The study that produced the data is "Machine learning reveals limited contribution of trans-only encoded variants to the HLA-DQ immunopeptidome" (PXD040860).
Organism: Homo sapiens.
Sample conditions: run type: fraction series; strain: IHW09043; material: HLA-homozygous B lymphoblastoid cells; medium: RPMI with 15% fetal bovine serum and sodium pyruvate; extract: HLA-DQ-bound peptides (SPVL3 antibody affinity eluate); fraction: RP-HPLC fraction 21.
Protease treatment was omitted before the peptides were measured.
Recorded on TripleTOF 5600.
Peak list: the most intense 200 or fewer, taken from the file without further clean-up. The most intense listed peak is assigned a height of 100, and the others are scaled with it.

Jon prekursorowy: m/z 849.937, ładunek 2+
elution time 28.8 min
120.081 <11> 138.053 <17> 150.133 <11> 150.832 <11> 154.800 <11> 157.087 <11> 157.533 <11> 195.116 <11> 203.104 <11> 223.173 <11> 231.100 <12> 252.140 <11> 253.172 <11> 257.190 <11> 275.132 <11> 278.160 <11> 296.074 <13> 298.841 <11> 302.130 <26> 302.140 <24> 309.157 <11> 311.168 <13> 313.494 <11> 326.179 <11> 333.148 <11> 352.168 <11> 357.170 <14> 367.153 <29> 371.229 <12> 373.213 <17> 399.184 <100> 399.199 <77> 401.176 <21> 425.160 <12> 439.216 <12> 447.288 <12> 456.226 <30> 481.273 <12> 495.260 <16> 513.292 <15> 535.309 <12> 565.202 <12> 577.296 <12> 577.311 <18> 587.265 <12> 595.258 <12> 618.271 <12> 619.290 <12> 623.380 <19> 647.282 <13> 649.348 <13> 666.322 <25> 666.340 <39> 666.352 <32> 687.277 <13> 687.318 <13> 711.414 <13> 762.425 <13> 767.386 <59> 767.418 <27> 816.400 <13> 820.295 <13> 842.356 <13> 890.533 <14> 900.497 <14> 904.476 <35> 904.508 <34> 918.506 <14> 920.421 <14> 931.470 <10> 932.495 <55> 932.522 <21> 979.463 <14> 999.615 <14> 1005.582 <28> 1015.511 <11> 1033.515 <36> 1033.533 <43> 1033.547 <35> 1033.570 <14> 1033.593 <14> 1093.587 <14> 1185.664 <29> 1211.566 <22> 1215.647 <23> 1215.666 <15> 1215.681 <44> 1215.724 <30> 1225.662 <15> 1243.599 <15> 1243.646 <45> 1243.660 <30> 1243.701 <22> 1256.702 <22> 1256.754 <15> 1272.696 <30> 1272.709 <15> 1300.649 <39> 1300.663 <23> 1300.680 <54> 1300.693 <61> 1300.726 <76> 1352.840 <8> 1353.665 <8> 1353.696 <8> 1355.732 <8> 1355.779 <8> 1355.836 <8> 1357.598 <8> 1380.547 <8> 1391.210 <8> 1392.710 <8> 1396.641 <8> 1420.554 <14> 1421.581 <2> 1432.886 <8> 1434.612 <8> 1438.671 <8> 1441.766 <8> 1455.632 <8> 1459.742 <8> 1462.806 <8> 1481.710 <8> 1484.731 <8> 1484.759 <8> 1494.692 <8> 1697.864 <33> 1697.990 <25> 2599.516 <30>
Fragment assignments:
- y3, 302.130
- y4, 399.184
- y7, 666.340
- y8, 767.386
- y11, 1093.587
- y13, 1355.732
- y14, 1484.759
- b8, 932.495
- b9, 1033.533
- b11, 1243.660
- b12, 1300.693
- b9-H2O, 1015.511
- b11-H2O, 1225.662
- a8, 904.476
- a11, 1215.666
- int PLGPPD, 577.296
Best hit: DVEVYRAVTPLGPPDA, probability 90%
Modified residues: none; Intensity explained: 22%; Bonds covered: 8 of 15; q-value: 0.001; Protein match: HLA class II histocompatibility antigen, DQ beta 1 chain (HLA-DQB1, P01920); Position in protein: 75-90; Species: Homo sapiens; Observed mass: 1697.859 Da; Residues the ladder does not order: D1-V2, V4-Y5, R6-V8, P10-L11, P14-A16